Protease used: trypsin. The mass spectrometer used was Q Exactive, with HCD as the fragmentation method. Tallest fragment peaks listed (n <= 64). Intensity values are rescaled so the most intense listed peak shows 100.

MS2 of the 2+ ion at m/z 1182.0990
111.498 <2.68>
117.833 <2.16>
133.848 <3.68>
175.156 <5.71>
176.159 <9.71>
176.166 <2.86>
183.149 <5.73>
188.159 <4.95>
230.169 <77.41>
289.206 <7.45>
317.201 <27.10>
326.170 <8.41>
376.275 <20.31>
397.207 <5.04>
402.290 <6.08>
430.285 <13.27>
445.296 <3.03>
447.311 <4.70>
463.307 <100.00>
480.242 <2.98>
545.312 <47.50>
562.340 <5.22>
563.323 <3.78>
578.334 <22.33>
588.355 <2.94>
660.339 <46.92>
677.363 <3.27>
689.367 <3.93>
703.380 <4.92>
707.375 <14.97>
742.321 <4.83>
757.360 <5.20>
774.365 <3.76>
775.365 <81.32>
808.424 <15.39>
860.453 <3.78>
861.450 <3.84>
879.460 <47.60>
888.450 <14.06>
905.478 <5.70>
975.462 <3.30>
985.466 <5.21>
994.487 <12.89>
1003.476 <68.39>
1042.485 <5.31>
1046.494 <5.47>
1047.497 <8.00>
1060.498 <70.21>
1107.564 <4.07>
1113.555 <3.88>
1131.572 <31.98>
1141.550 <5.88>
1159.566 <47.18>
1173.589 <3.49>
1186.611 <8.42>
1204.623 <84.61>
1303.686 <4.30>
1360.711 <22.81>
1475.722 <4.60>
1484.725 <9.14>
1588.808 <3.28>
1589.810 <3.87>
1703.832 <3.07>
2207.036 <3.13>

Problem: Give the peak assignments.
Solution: cleaved tag (230.169), a1 (289.206), b1 (317.201), internal PLD (326.170), y1 (376.275), internal PLDA (397.207), a2 (402.290), b2 (430.285), y2-H2O (445.296), y2 (463.307), b3 (545.312), y3 (578.334), b4 (660.339), y4-H2O (689.367), y4 (707.375), b5-H2O (757.360), b5 (775.365), y5 (808.424), a6 (860.453), y6-H2O (861.450), y6 (879.460), b6 (888.450), b7-H2O (985.466), y7 (994.487), b7 (1003.476), b8-H2O (1042.485), b8 (1060.498), y8 (1107.564), a9 (1131.572), b9-H2O (1141.550), b9 (1159.566), precursor-NH3^2+ (1173.589), y9-H2O (1186.611), y9 (1204.623), y10 (1303.686), y11 (1360.711), b12 (1484.725)

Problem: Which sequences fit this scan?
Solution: [+229.1629]-SLDDDLDGVPLDATEDSK[+229.1629] - confident

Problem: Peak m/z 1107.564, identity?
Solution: That peak, m/z 1107.564, is y8: the last 8 residues (LDATEDSK), charge 1+.

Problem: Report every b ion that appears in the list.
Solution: b1, b2, b3, b4, b5, b6, b7, b8, b9 and b12.